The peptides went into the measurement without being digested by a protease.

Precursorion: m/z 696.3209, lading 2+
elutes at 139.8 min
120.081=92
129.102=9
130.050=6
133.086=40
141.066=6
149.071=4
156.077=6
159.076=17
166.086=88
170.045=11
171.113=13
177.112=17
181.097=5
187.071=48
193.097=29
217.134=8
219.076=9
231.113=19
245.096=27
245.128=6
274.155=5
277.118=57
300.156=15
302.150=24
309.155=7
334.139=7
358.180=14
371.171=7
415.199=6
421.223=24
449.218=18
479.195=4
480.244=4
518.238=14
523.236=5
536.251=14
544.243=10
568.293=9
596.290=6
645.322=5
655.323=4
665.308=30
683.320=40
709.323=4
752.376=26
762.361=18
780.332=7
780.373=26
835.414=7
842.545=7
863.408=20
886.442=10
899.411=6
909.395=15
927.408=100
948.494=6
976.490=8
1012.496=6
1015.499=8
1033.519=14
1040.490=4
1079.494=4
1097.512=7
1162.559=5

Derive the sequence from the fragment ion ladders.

For the precursor at m/z 696.3209 in charge state 2+, the neutral mass is 1390.627 Da.

The b ladder begins at 1.007 (a proton) and is read from the N-terminus:
b2 245.128: +244.121 = a gap consistent with F + P, or L/I + M
b3 302.150: +57.022 = G
b4 449.218: +147.068 = F
b5 596.290: +147.072 = F
b6 683.320: +87.030 = S
b7 780.373: +97.053 = P
b8 927.408: +147.035 = M(+15.99)
b9 1040.490: +113.082 = L/I
b10 1097.512: +57.022 = G
How far from the last b ion to MH+ minus water? 276.11 = a gap consistent with E + F

These singly charged ions give only part of the sequence: {244.121}GFFSPM[Oxidation]LG{276.11}. Read L as L or I.

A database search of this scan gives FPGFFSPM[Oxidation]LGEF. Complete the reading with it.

244.121 = FP (calculated 244.121)
276.11 = EF (calculated 276.111)
Whole peptide: calculated 1390.627 Da, measured 1390.627.

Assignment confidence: probable
Identified fragments:
b8: 927.408
imm. F: 120.081
y1: 166.086
y2-H2O: 277.118
GE internal: 187.071
b6: 683.320
b6-H2O: 665.308
PM[Oxidation] internal: 245.096
b7: 780.373
a7: 752.376
b3: 302.150
a4: 421.223
b8-CH4SO: 863.408
b7-H2O: 762.361
b4: 449.218
GE-CO internal: 159.076
LGE internal: 300.156
b8-H2O: 909.395
PM[Oxidation]L internal: 358.180
b10-CH4SO: 1033.519
PGFFS internal: 536.251
LG internal: 171.113
PM[Oxidation]LGE internal: 544.243
a5: 568.293
a2: 217.134
b9-CH4SO: 976.490
y3-H2O: 334.139
b10: 1097.512
b5: 596.290
b2: 245.128
PM[Oxidation]LG internal: 415.199
a9: 1012.496
a8: 899.411
a3: 274.155
y6-CH4SO: 645.322
b11-CH4SO: 1162.559
a6: 655.323
b9: 1040.490
y6: 709.323
FSPM[Oxidation] internal: 479.195
b10-H2O: 1079.494